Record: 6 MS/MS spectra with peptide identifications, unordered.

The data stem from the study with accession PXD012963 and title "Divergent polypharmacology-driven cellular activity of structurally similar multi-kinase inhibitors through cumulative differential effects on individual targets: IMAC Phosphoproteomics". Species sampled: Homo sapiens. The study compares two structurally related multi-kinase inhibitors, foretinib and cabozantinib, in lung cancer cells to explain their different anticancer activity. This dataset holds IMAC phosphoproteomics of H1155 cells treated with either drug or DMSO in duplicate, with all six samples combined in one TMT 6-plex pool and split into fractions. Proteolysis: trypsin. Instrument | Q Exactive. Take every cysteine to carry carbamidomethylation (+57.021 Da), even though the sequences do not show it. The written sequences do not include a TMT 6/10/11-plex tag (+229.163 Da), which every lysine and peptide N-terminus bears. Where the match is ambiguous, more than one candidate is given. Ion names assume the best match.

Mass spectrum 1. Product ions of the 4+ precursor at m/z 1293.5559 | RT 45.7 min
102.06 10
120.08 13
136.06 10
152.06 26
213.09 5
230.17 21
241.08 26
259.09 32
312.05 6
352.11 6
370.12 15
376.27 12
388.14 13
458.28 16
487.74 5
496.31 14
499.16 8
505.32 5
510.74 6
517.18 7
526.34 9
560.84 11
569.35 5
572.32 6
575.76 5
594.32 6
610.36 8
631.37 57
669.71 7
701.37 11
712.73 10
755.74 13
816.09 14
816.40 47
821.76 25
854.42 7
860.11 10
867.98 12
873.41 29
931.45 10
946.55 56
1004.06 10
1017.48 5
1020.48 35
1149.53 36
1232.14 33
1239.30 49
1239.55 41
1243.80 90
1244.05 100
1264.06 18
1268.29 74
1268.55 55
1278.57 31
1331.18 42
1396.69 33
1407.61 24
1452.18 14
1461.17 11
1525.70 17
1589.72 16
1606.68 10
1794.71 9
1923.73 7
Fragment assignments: 102.06 immonium E, 120.08 immonium F, 230.17 intact tag, 241.08 internal EE-H2O, 259.09 internal EE, 370.12 internal EEE-H2O, 376.27 y(1), 388.14 internal EEE, 458.28 b(2), 496.31 y(4)²⁺, 505.32 y(2), 517.18 internal EEEE, 526.34 y(7)³⁺, 560.84 y(5)²⁺, 569.35 y(8)³⁺, 572.32 b(3), 610.36 y(6)²⁺, 631.37 y(10)³⁺, 669.71 y(11)³⁺, 701.37 b(4), 712.73 y(12)³⁺, 755.74 y(13)³⁺, 816.40 b(5), 854.42 y(15)³⁺, 873.41 b(6), 946.55 y(10)²⁺, 1004.06 y(11)²⁺, 1020.48 b(7), 1149.53 b(8), 1232.14 y(15)-H3PO4²⁺, 1268.55 precursor-H3PO4⁴⁺, 1278.57 b(9), 1407.61 b(10)
Candidate peptides:
1) LDNEDGFEEEEEEEEEMT(ph)DES(ph)EEDGEEKVEKEEK isolated at M+2 (prob. 99%)
Modifications: phosphorylation on T18 and phosphorylation on S21
Theoretical neutral mass: 5168.1812 Da
Backbone bonds with an ion: 21 of 33
Protein's organism: Homo sapiens

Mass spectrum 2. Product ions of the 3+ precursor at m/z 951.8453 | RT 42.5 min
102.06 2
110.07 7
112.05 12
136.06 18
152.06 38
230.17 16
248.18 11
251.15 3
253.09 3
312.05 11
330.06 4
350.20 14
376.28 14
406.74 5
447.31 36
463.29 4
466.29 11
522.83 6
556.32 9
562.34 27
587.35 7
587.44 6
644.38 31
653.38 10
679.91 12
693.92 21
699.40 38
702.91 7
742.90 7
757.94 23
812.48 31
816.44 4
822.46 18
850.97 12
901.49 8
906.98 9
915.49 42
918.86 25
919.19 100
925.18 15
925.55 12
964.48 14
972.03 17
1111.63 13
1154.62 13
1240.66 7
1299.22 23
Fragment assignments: 102.06 immonium E, 110.07 immonium H, 230.17 intact tag, 251.15 internal LH, 253.09 internal HD, 350.20 y(4)²⁺, 376.28 y(1), 406.74 y(5)²⁺, 447.31 y(2), 463.29 y(6)²⁺, 466.29 b(4)-H3PO4²⁺, 522.83 b(5)-H3PO4²⁺, 556.32 y(8)²⁺, 562.34 y(3), 587.35 b(6)-H3PO4²⁺, 644.38 b(7)-H3PO4²⁺, 693.92 b(8)-H3PO4²⁺, 699.40 y(4), 742.90 b(8)²⁺, 757.94 b(9)-H3PO4²⁺, 812.48 y(5), 822.46 b(10)-H3PO4²⁺, 850.97 b(11)-H3PO4²⁺, 915.49 b(12)-H3PO4²⁺, 918.86 precursor-H3PO4³⁺, 964.48 b(12)²⁺, 972.03 b(13)-H3PO4²⁺, 1111.63 y(8), 1154.62 b(16)-H3PO4²⁺
Candidate peptides:
1) KQFS(ph)LENVQEGEILHDAK isolated at M+1 (prob. 99%)
Modifications: phosphorylation on S4
Theoretical neutral mass: 2851.5090 Da
Backbone bonds with an ion: 8 of 17
Protein's organism: Homo sapiens

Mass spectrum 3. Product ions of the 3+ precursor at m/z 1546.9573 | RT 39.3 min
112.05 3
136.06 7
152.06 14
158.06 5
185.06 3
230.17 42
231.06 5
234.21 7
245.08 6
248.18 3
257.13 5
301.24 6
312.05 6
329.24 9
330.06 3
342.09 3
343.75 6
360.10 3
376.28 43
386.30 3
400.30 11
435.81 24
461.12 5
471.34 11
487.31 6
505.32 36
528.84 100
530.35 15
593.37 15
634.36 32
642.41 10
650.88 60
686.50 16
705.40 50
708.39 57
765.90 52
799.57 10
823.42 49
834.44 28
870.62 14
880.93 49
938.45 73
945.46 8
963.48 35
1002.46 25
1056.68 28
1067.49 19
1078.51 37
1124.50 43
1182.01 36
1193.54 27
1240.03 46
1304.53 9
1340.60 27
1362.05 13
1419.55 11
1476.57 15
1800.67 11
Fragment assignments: 230.17 intact tag, 231.06 internal DD, 245.08 internal DE, 301.24 a(1), 329.24 b(1), 342.09 internal DED-H2O, 343.75 b(2)²⁺, 360.10 internal DED, 376.28 y(1), 400.30 b(3)²⁺, 435.81 b(4)²⁺, 461.12 internal DDDD, 471.34 b(5)²⁺, 487.31 y(2)-H2O, 505.32 y(2), 528.84 b(6)²⁺, 593.37 b(7)²⁺, 634.36 y(3), 650.88 b(8)²⁺, 686.50 b(2), 705.40 y(4), 708.39 b(9)²⁺, 765.90 b(10)²⁺, 799.57 b(3), 823.42 b(11)²⁺, 834.44 y(5), 870.62 b(4), 880.93 b(12)²⁺, 938.45 b(13)²⁺, 963.48 y(6), 1056.68 b(6), 1067.49 b(15)²⁺, 1078.51 y(7), 1193.54 y(8), 1240.03 b(18)²⁺, 1340.60 y(9)
Candidate peptides:
1) VKLAADEDDDDDDEEDDDEDDDDDDFDDEEAEEK isolated at M+1 (prob. 99%)
Modifications: only the fixed ones
Theoretical neutral mass: 4636.8472 Da
Backbone bonds with an ion: 24 of 33
Protein's organism: Homo sapiens

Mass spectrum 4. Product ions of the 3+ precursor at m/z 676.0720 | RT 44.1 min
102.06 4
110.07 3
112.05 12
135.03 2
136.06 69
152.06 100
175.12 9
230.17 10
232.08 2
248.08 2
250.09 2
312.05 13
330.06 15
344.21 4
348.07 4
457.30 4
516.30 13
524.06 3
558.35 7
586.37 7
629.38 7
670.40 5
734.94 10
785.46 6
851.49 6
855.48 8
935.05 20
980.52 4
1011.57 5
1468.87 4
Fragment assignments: 102.06 immonium E, 175.12 y(1), 230.17 intact tag, 344.21 b(1), 457.30 b(2), 558.35 b(3), 586.37 y(9)²⁺, 629.38 internal VGKD, 670.40 precursor-NH3³⁺, 734.94 y(12)²⁺, 785.46 y(13)²⁺, 855.48 b(6), 1011.57 b(8), 1468.87 y(12)
Candidate peptides:
1) NITPAEVGVLVGKDR (prob. 85%)
Modifications: only the fixed ones
Theoretical neutral mass: 2025.1988 Da
Backbone bonds with an ion: 6 of 14
Protein's organism: Homo sapiens

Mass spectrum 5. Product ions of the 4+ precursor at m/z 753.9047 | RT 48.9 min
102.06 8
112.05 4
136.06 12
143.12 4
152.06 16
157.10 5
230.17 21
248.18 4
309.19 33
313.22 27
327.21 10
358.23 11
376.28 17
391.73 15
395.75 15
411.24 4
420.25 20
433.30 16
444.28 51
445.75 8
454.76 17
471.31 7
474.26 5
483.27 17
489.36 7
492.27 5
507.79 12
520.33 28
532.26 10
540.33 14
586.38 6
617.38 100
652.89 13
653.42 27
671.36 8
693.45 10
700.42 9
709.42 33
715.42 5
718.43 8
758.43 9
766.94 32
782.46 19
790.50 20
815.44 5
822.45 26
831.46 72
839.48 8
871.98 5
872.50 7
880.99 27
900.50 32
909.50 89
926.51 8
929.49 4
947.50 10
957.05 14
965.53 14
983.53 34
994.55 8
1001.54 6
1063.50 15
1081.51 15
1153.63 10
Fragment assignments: 102.06 immonium E, 157.10 internal GV, 230.17 intact tag, 309.19 y(4)²⁺, 358.23 b(1), 376.28 y(1), 433.30 y(2), 471.31 b(2), 520.33 y(3), 540.33 b(3)-H3PO4, 586.38 internal DLK, 617.38 y(4), 652.89 y(8)²⁺, 653.42 b(4)-H3PO4, 700.42 y(5)-H2O, 709.42 y(9)²⁺, 715.42 internal EDLK, 718.43 y(5), 758.43 y(10)-NH3²⁺, 766.94 y(10)²⁺, 782.46 b(5)-H3PO4, 815.44 y(6)-NH3, 822.45 y(11)-H2O²⁺, 831.46 y(11)²⁺, 839.48 b(6)-H3PO4, 880.99 y(12)²⁺, 900.50 y(13)-H2O²⁺, 909.50 y(13)²⁺, 926.51 b(7)-H3PO4, 929.49 y(7)-H2O, 947.50 y(7), 983.53 b(8)-H3PO4, 994.55 y(15)²⁺, 1063.50 b(8)-H2O, 1081.51 b(8), 1153.63 b(10)-H3PO4
Candidate peptides:
1) QLS(ph)LEGSGLGVEDLKDNTPSGK isolated at M+1 (prob. 99%)
Modifications: phosphorylation on S3
Theoretical neutral mass: 3010.5832 Da
Backbone bonds with an ion: 16 of 21
Protein's organism: Homo sapiens

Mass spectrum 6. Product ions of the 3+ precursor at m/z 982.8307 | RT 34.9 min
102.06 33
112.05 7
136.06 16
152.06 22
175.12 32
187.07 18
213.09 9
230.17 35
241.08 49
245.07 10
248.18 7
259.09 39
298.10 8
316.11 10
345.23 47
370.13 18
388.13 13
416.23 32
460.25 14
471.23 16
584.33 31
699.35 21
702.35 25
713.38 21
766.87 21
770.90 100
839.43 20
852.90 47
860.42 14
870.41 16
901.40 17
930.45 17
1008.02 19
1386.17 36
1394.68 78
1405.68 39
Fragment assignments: 102.06 immonium E, 175.12 y(1), 230.17 intact tag, 298.10 internal EDA-H2O, 316.11 internal EDA, 345.23 y(3), 460.25 y(4), 713.38 b(8)²⁺, 770.90 b(9)²⁺, 839.43 b(10)²⁺, 860.42 b(5), 1008.02 y(14)²⁺, 1386.17 b(19)²⁺, 1405.68 y(11)
Candidate peptides:
1) DCQLNAHKDHQYQFLEDAVR isolated at M+1 (prob. 90%)
Modifications: only the fixed ones
Theoretical neutral mass: 2944.4656 Da
Backbone bonds with an ion: 8 of 19
Protein's organism: Homo sapiens